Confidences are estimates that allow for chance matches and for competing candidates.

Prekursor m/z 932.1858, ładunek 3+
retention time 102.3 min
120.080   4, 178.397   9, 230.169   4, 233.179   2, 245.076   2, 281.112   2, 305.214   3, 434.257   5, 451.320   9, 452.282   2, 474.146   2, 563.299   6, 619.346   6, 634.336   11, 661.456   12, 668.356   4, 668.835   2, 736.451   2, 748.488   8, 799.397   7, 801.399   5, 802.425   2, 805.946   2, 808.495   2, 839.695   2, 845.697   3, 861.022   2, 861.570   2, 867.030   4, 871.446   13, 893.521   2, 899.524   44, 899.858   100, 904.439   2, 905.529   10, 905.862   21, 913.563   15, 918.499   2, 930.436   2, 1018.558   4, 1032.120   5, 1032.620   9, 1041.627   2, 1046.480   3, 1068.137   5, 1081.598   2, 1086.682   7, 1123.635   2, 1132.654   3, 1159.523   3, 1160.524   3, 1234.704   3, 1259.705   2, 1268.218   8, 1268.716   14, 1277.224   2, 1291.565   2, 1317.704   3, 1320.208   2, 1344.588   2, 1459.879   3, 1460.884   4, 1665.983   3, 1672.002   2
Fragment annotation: intact tag at 305.214, b1 at 434.257, y1 at 451.320, b2 at 563.299, b9-H3PO4++ at 619.346, b3 at 634.336, y3 at 661.456, y4 at 748.488, b5 at 802.425, b12-H3PO4++ at 805.946, y11++ at 808.495, y5 at 861.570, b6-H3PO4 at 871.446, precursor-H3PO4+++ at 899.524, precursor-H3PO4+++ 13C at 899.858, y13++ at 913.563, b14-H3PO4++ at 918.499, b16-H3PO4++ at 1018.558, y16-H3PO4++ at 1032.120, y16-H3PO4++ 13C at 1032.620, y7 at 1086.682, b18-H3PO4++ at 1123.635, y10 at 1459.879, y10 13C at 1460.884
What it could be:
1. [+304.2071]-EEAPAS[+79.9663]PLRPLYPQISPLK[+304.2071]: 0.99
Chemical formula: C113[13C]14H207N26[15N]4O37P; Precursor mass error: +1.0 ppm; Intensity explained: 64%; Cleavages seen: 12 of 18; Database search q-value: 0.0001; Organism: Homo sapiens; Neutral mass: 2793.536 Da

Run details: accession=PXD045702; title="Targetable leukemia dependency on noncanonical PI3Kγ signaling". Taxon: Homo sapiens. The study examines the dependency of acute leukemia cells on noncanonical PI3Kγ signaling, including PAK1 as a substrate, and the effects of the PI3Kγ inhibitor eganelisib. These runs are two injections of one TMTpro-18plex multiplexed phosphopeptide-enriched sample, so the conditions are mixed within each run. The sample: extract: phosphopeptide enrichment (Fe-NTA). Protease used: trypsin. How were the spectra acquired? On Orbitrap Fusion Lumos, using HCD.